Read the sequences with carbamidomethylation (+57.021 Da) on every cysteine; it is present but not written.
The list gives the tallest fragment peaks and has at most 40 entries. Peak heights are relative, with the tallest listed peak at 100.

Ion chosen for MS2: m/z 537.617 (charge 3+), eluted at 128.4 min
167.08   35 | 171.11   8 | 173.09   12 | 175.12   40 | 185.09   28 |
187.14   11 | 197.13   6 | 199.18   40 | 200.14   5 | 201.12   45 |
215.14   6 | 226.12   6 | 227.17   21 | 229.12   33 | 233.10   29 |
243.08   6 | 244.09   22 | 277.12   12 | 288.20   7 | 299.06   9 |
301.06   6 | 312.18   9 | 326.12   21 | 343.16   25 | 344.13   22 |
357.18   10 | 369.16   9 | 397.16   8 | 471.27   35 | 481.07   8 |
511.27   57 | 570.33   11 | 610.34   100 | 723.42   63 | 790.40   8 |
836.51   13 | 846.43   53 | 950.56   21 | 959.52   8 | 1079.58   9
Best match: EMTAVENLLVAQHR 99%
PTMs: none
Molecular formula: C68H115N21O22S
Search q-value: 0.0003
Protein: High-affinity branched-chain amino acid transport ATP-binding protein BraF (braF, P21629)
Observed mass: 1609.829 Da
Stretches of unproven order: E1-V5, A11-Q12
Annotation: 171.11 (AV internal); 173.09 (TA internal); 175.12 (y1); 199.18 (LL-CO internal); 201.12 (VE-CO internal); 227.17 (LL internal); 229.12 (VE internal); 233.10 (a2); 243.08 (b2-H2O); 244.09 (EN internal); 312.18 (y2); 343.16 (VEN internal); 344.13 (b3-H2O); 357.18 (ENL internal); 511.27 (y4); 610.34 (y5); 723.42 (y6); 836.51 (y7); 950.56 (y8); 1079.58 (y9)

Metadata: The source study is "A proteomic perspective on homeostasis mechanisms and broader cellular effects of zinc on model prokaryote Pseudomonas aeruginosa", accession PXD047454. The biological material was derived from Pseudomonas aeruginosa PAO1. The sample: material: cells; medium: M9 minimal medium; time: 16 h (mid-log phase). The peptides result from digestion with trypsin. The data come from Q Exactive.